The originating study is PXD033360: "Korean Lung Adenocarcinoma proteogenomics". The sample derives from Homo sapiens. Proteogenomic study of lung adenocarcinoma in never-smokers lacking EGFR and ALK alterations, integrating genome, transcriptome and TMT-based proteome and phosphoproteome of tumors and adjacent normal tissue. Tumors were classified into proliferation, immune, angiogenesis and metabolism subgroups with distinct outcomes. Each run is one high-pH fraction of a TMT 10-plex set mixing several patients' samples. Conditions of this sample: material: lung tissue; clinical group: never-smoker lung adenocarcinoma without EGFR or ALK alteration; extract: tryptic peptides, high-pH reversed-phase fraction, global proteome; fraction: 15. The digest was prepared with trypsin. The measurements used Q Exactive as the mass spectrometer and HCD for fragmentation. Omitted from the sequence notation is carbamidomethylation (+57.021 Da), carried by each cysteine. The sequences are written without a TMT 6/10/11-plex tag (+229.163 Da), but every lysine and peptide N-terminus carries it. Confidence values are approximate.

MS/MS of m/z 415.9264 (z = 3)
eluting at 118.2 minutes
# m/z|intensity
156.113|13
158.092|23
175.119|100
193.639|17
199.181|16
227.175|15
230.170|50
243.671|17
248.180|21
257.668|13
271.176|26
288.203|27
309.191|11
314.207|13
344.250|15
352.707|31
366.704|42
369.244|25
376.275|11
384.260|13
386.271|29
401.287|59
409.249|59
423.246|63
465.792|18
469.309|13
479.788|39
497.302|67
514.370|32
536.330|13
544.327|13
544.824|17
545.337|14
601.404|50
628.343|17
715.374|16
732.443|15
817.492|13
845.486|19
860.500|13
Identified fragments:
- 158.092: y1-NH3
- 175.119: y1
- 193.639: b1++
- 199.181: internal LL-CO
- 227.175: internal LL
- 230.170: tag ion
- 257.668: b2++
- 271.176: y2-NH3
- 288.203: y2
- 314.207: internal SLL
- 366.704: b4++
- 384.260: y3-NH3
- 386.271: b1
- 401.287: y3
- 423.246: b5++
- 479.788: b6++
- 497.302: b2-NH3
- 514.370: y4
- 536.330: b7++
- 601.404: y5
- 628.343: b3-NH3
- 715.374: b4-NH3
- 732.443: y6
- 817.492: a5
- 845.486: b5
- 860.500: y7
Shortlist: {"RQMSLLLR": "99%"}
Share of listed intensity explained: 74%
Bond coverage: 7 of 7
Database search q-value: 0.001
Species: Homo sapiens
Observed mass: 1244.757 Da
Specificity: one end was not made by the enzyme